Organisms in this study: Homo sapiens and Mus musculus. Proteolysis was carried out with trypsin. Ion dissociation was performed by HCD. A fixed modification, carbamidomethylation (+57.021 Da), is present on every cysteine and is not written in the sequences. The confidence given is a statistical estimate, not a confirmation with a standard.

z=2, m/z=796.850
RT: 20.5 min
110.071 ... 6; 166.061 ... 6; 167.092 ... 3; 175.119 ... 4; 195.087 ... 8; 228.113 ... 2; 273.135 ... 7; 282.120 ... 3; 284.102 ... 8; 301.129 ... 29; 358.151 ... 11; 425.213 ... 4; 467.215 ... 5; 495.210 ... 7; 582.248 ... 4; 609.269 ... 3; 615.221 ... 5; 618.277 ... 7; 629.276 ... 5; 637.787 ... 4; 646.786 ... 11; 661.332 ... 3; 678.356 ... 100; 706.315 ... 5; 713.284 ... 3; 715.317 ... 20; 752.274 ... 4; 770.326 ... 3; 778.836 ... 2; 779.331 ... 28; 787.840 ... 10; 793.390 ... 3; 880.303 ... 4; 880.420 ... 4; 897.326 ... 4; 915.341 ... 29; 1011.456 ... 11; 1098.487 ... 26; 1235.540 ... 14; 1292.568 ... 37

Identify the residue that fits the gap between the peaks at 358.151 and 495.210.
The gap comes to 137.059. The residue that fits is histidine (H), residue mass 137.059.

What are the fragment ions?
imm. H 110.071, HG-CO internal 167.092, y1 175.119, HG internal 195.087, a2 273.135, GHS internal 282.120, b2 301.129, b3 358.151, y3 425.213, a4 467.215, b4 495.210, y11-H2O^2 609.269, y11^2 618.277, y12-H2O^2 637.787, y12^2 646.786, y6-NH3 661.332, y6 678.356, y13-H2O^2 706.315, b6 713.284, y13^2 715.317, precursor-H2O^2 787.840, y7 793.390, y8 880.420, b8-H2O 897.326, b8 915.341, y9 1011.456, y10 1098.487, y11 1235.540, y12 1292.568

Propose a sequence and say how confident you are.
{"YHGHSMSDPGVSYR": 0.99}